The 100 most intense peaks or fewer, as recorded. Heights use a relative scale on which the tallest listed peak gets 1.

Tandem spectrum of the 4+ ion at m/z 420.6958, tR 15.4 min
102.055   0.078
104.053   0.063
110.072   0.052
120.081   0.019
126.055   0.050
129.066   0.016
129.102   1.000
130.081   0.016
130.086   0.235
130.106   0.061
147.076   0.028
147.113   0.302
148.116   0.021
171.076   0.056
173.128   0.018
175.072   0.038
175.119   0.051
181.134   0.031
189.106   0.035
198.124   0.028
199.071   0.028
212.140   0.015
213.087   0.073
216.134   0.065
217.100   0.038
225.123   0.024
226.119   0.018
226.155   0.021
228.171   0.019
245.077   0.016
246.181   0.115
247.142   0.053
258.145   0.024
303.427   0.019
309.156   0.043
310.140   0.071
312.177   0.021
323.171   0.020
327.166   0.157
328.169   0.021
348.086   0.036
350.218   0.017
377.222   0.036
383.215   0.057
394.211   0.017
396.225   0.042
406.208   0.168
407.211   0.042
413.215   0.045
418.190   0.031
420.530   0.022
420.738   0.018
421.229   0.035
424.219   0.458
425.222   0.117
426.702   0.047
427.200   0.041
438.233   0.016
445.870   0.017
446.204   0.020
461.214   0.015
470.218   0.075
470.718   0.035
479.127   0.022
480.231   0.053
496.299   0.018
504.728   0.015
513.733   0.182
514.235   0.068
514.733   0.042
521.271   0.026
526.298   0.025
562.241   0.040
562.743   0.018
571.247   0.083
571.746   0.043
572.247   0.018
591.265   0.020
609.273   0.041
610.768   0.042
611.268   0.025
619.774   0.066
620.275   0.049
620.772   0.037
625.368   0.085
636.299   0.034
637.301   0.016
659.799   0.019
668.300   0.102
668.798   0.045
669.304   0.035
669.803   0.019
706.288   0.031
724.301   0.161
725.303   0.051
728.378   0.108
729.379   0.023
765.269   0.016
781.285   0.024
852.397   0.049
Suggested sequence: ESKPPDSSKDECMVK (99%)
Chemical formula: C68H114N18O27S2
Share of listed intensity explained: 77%
Backbone bonds with an ion: 12 of 14
Source protein: Serotransferrin (TF, Q29443)
Location: 351-365
Measured neutral mass: 1678.754 Da
Peak labels: 129.10 -> y1-H2O, 424.22 -> b4-H2O, 147.11 -> y1, 130.09 -> y1-NH3, 513.73 -> y9 2+, 724.30 -> y6, 327.17 -> b3-H2O, 425.22 -> b4-H2O 13C, 246.18 -> y2, 668.30 -> y12 2+, 571.25 -> y10 2+, 102.06 -> a1, 470.22 -> y8 2+, 213.09 -> internal PD, 310.14 -> internal PPD, 514.24 -> y9 2+ 13C, 619.77 -> y11 2+, 216.13 -> internal SK, 104.05 -> immonium M, 130.11 -> y1-H2O 13C, 480.23 -> y4, 725.30 -> y6 13C, 620.28 -> y11 2+ 13C, 852.40 -> y7, 426.70 -> y7 2+, 668.80 -> y12 2+ 13C, 571.75 -> y10 2+ 13C, 514.73 -> y9 2+ 13C2, 610.77 -> y11-H2O 2+, 427.20 -> y7 2+ 13C, 609.27 -> y5, 562.24 -> y10-H2O 2+, 175.07 -> internal SS, 620.77 -> y11 2+ 13C2, 348.09 -> internal DEC, 377.22 -> y3, 669.30 -> y12 2+ 13C2, 470.72 -> y8 2+ 13C, 636.30 -> b6-H2O, 418.19 -> y7-NH3 2+, 706.29 -> y6-H2O, 147.08 -> internal SS-CO, 198.12 -> internal SK-H2O, 199.07 -> b2-H2O, 521.27 -> b5-H2O, 611.27 -> y11-H2O 2+ 13C, 479.13 -> internal DECM, 148.12 -> y1 13C, 328.17 -> b3-H2O 13C, 226.16 -> internal KP, 591.27 -> y5-H2O, 446.20 -> y12 3+ 13C, 228.17 -> y2-H2O, 669.80 -> y12 2+ 13C3, 572.25 -> y10 2+ 13C2, 562.74 -> y10-H2O 2+ 13C, 445.87 -> y12 3+, 438.23 -> internal KPPD, 245.08 -> internal DE, 637.30 -> b6-H2O 13C, 504.73 -> y9-H2O 2+, 461.21 -> y8-H2O 2+

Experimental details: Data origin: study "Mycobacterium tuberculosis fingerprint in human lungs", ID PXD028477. The study's record names Homo sapiens and Mycobacterium tuberculosis H37Rv. Conditions of this sample: material: exhaled breath condensate; extract: total protein, trypsin digest. Cleavage enzyme: trypsin. Data were collected on Q Exactive HF-X.